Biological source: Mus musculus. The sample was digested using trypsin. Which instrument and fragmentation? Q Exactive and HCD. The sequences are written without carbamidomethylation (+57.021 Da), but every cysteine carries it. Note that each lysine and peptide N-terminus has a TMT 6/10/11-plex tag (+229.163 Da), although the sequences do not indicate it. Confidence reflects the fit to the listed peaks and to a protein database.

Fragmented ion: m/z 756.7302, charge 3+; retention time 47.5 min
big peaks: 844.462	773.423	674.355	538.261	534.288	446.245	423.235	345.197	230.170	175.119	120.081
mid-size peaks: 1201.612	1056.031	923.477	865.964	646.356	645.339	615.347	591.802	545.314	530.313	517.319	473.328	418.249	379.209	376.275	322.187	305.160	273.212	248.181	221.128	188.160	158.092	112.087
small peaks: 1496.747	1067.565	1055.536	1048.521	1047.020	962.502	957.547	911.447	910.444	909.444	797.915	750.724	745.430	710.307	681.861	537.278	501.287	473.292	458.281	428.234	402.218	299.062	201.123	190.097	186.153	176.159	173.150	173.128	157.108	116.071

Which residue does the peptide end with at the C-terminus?
R, arginine.

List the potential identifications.
DTVEVALEDKGDN[+0.9840]TFR (confidence 0.99)

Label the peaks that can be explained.
imm R-NH3	112.087
imm F	120.081
y1-H2O	157.108
y1-NH3	158.092
int(TV-CO)	173.128
y1	175.119
int(TV)	201.123
whole tag	230.170
y2-NH3	305.160
y2	322.187
b1	345.197
a2	418.249
y3	423.235
b2-H2O	428.234
b2	446.245
int(DK)	473.292
a3	517.319
int(DKG)	530.313
y7²⁺	534.288
y4	538.261
b3	545.314
y8²⁺	591.802
int(DKGD)	645.339
a4	646.356
b4	674.355
y6	710.307
a5	745.430
prec-H2O³⁺	750.724
b5	773.423
y12²⁺	797.915
b6	844.462
b12²⁺	865.964
b13²⁺	923.477
b7	957.547
y15²⁺	962.502
y7	1067.565
b9	1201.612

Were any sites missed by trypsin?
The enzyme failed to cut after K10, giving a count of 1.

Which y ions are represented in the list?
y1, y2, y3, y4, y6, y7, y8, y12 and y15.

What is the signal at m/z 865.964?
m/z 865.964 is identified as b12²⁺, representing the first 12 residues (DTVEVALEDKGD), charge 2+.

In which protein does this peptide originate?
Filamin-C (Flnc, Q8VHX6), residues 423 to 438.